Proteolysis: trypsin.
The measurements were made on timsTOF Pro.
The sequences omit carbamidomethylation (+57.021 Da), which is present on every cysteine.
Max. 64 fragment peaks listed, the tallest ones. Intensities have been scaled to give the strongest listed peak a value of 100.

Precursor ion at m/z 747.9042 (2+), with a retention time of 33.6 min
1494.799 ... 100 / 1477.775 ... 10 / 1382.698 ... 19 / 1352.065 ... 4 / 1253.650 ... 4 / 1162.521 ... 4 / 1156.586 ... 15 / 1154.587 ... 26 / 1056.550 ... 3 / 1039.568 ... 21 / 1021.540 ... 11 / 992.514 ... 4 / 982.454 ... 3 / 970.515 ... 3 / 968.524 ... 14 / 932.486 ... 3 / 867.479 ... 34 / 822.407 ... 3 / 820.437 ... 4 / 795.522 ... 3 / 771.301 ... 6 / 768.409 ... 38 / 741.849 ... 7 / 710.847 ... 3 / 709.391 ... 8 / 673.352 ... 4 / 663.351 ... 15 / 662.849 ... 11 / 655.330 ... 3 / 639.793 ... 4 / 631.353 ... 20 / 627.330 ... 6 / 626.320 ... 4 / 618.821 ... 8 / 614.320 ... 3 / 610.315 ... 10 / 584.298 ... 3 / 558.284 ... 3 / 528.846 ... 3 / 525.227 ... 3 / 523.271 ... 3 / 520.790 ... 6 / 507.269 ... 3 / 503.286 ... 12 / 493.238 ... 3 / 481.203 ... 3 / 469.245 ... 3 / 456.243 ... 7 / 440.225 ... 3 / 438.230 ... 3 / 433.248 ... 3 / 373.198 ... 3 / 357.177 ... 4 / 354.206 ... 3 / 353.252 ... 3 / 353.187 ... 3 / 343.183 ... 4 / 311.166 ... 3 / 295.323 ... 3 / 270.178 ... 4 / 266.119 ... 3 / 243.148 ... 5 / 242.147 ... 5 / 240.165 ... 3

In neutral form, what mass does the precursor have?
In daltons, 1493.794, from (m/z − 1.00728) × 2.

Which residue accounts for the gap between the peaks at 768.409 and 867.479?
The gap equals 99.070 and corresponds to valine (V), which has a residue mass of 99.068.

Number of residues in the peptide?
Residues: 15.

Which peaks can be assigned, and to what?
503.286 y5, 631.353 y6, 768.409 y7, 867.479 y8, 968.524 y9, 1039.568 y10, 1154.587 y11, 1253.650 y12, 627.330 y12²⁺, 662.849 y13²⁺, 242.147 b3, 456.243 b5, 992.514 b10, 614.320 y6-NH3, 1021.540 y10-H2O, 618.821 y12-NH3²⁺, 438.230 b5-H2O, 610.315 b7-H2O, 709.391 b8-H2O, 1494.799 prec, 357.177 internal-AVDA, 663.351 y13²⁺ 13C

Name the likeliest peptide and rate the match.
LGAVDATVHQGLASR
Probability: 0.99

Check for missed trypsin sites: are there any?
No site was missed.